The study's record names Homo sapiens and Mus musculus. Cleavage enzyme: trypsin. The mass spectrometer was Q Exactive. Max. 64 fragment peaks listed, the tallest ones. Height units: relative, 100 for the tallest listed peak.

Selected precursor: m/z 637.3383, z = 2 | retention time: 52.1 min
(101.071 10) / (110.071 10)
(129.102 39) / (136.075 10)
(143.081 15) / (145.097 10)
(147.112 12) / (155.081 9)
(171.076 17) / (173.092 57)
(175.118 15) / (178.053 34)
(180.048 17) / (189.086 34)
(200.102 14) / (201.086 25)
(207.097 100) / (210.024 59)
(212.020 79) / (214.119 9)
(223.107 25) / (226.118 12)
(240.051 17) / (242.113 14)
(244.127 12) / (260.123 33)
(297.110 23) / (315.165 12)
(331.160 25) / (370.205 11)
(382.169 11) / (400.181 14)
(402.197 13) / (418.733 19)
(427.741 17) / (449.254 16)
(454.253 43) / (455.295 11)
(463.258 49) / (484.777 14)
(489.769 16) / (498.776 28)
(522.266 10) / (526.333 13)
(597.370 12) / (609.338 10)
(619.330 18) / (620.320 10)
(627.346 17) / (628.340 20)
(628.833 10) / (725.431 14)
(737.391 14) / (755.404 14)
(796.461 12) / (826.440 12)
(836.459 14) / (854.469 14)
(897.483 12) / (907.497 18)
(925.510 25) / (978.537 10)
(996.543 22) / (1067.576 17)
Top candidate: EAAQKVGAVAAATS (confidence 0.99)
Matched intensity: 57%; Bonds covered: 8 of 13
Assignments: 101.071 -> imm. Q, 143.081 -> internal-AA, 173.092 -> a2+, 189.086 -> y2-H2O+, 200.102 -> internal-AQ, 201.086 -> b2+, 207.097 -> y2+, 214.119 -> internal-AAA, 244.127 -> a3+, 260.123 -> y3-H2O+, 315.165 -> internal-AAAT, 331.160 -> y4-H2O+, 382.169 -> b4-H2O+, 400.181 -> b4+, 402.197 -> y5-H2O+, 418.733 -> b9-H2O++, 427.741 -> b9++, 454.253 -> b10-H2O++, 463.258 -> b10++, 489.769 -> b11-H2O++, 498.776 -> b11++, 609.338 -> b6-H2O+, 627.346 -> b6+, 628.340 -> prec-H2O++, 628.833 -> prec-NH3++, 737.391 -> b8-H2O+, 755.404 -> b8+, 836.459 -> b9-H2O+, 854.469 -> b9+, 907.497 -> b10-H2O+, 925.510 -> b10+, 978.537 -> b11-H2O+, 996.543 -> b11+, 1067.576 -> b12+